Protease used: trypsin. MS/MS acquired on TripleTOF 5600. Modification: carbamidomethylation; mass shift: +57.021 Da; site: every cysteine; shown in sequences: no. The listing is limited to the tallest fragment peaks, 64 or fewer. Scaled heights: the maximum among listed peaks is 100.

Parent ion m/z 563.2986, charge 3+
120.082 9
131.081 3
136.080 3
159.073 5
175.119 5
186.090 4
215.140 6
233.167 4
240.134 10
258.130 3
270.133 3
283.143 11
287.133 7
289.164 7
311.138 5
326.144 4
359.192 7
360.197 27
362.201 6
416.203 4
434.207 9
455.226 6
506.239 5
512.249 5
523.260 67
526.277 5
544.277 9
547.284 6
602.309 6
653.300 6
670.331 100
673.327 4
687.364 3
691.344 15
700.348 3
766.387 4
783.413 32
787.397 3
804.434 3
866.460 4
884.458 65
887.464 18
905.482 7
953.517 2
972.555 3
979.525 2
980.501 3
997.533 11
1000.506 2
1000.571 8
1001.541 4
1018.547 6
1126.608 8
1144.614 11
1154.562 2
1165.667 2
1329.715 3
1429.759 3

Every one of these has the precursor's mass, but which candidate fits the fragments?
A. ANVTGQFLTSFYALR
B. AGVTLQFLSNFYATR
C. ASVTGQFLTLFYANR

C.

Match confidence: confident, 99%
Peak labels:
| m/z | ion |
|---|---|
| 120.08 | imm(F) |
| 131.08 | a2 |
| 175.12 | y1 |
| 215.14 | internal LT |
| 240.13 | b3-H2O |
| 283.14 | internal FY-CO |
| 287.13 | internal TGQ |
| 289.16 | y2 |
| 311.14 | internal FY |
| 359.19 | b4 |
| 360.20 | y3 |
| 434.21 | internal TGQF |
| 506.24 | y4-NH3 |
| 523.26 | y4 |
| 544.28 | b6 |
| 653.30 | y5-NH3 |
| 670.33 | y5 |
| 673.33 | b7-H2O |
| 691.34 | b7 |
| 766.39 | y6-NH3 |
| 783.41 | y6 |
| 787.40 | b8-NH3 |
| 804.43 | b8 |
| 866.46 | y7-H2O |
| 884.46 | y7 |
| 887.46 | b9-H2O |
| 905.48 | b9 |
| 979.53 | y8-H2O |
| 980.50 | y8-NH3 |
| 997.53 | y8 |
| 1001.54 | b10-NH3 |
| 1018.55 | b10 |
| 1126.61 | y9-H2O |
| 1144.61 | y9 |
| 1329.72 | y11 |